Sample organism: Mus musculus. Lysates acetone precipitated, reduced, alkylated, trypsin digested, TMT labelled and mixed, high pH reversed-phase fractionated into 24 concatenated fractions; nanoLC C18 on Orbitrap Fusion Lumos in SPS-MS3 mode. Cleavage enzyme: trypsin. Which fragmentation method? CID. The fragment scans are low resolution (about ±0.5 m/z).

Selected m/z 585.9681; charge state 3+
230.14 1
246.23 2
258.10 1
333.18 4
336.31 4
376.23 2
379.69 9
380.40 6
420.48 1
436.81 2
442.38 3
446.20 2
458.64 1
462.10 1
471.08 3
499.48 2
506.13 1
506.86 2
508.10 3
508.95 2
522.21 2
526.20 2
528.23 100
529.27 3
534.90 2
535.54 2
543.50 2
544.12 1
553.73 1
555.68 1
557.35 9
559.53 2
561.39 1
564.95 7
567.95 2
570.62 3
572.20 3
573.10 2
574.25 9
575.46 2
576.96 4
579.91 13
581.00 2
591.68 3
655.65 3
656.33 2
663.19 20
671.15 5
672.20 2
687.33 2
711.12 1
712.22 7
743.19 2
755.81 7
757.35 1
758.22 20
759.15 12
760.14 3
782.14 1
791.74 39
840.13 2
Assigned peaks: 246.23 (y2); 333.18 (y3); 446.20 (y4); 557.35 (y5-17); 574.25 (y5); 579.91 (prec-18^3+); 687.33 (y6); 791.74 (b12^2+)
Top candidate: [+229.1629]-GC[+57.0215]TYETQLQLSAR
Probability correct: 0.90
Next best: none close
Elemental formula: C71[13C]4H123N20[15N]O25S
Theoretical neutral mass: 1754.8824 Da
Mass error: +0.0 ppm
Bonds covered: 6 of 12
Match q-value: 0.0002
Neutral mass: 1754.882 Da